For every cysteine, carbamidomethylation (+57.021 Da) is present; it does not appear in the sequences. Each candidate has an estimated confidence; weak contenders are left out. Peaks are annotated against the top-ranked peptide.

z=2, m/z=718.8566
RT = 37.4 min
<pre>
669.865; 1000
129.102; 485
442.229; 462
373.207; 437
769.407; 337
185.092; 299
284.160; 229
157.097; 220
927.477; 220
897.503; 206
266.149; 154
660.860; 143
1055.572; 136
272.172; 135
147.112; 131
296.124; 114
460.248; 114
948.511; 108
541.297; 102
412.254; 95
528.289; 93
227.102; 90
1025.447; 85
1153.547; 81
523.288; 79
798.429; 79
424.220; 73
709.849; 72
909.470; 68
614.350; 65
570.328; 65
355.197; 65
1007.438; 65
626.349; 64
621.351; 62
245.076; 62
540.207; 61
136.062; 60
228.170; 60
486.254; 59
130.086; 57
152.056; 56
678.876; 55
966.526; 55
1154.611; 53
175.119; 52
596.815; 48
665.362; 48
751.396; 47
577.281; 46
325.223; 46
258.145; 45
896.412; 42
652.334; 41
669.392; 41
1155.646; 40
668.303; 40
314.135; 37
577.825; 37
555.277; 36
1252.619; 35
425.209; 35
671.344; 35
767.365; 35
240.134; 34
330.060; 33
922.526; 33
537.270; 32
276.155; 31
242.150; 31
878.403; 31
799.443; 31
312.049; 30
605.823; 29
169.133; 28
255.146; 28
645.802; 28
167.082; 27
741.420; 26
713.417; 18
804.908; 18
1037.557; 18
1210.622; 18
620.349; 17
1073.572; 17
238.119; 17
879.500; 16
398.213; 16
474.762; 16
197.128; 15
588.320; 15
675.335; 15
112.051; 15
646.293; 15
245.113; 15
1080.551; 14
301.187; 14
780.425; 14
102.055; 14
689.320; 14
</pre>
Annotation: y_1 +K (147.112), y_2 +E (276.155), y_3 +P (373.207), y_4 +S[Phospho] (540.207), y_5 +K (668.303), y_6 +V (767.365), y_7 +E (896.412), y_8 +E (1025.447), y_9 +K (1153.547), y_9²⁺ (577.281), y_10 +V (1252.619), y_11²⁺ +P (675.335), b_2 +SP (185.092), b_3 +V (284.160), b_4 +K (412.254), b_5 +E (541.297), b_7 +EV (769.407), b_8 +K (897.503), b_11²⁺ +S[Phospho]PE (645.802), y_1-H2O (129.102), y_1-NH3 (130.086), y_2-H2O (258.145), y_3-H2O (355.197), y_4-H3PO4 (442.229), y_5-H3PO4 (570.328), y_6-H3PO4 (669.392), y_7-H3PO4 (798.429), y_7-H2O (878.403), y_8-H3PO4 (927.477), y_8-H2O (1007.438), y_9-H3PO4 (1055.572), y_9-H3PO4²⁺ (528.289), y_10-H3PO4²⁺ (577.825), y_11-H3PO4²⁺ (626.349), b_2-H2O (167.082), b_3-H2O (266.149), b_5-H2O (523.288), b_6-H2O (652.334), b_7-H2O (751.396), b_8-H2O (879.500), b_9-H3PO4 (966.526), b_11-H3PO4²⁺ (596.815), a_2 (157.097), p-H3PO4²⁺ (669.865), p-H2O²⁺ (709.849), int(PV-CO) (169.133), int(PV) (197.128), int(PE) (227.102), int(VK) (228.170), int(PVK) (325.223), int(VKEE) (486.254), immonium E (102.055)
Call: SPVKEEVKS[Phospho]PEK
Assignment confidence: firm, 99%
Modifications: phosphorylation on S9; Monoisotopic mass: 1435.6960 Da; Error: +1.9 ppm; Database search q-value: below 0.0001; Precursor neutral mass: 1435.699 Da; Order not shown by the fragments: none

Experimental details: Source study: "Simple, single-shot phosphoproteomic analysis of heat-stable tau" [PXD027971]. Species in the dataset: Macaca mulatta and Rattus norvegicus. The sample: material: dorsolateral prefrontal cortex; time: 28.6 years of age; age group: aged; extract: heat-stable fraction, TiO2 phosphopeptide enrichment. The protease used was trypsin. Analysis was carried out on Q Exactive.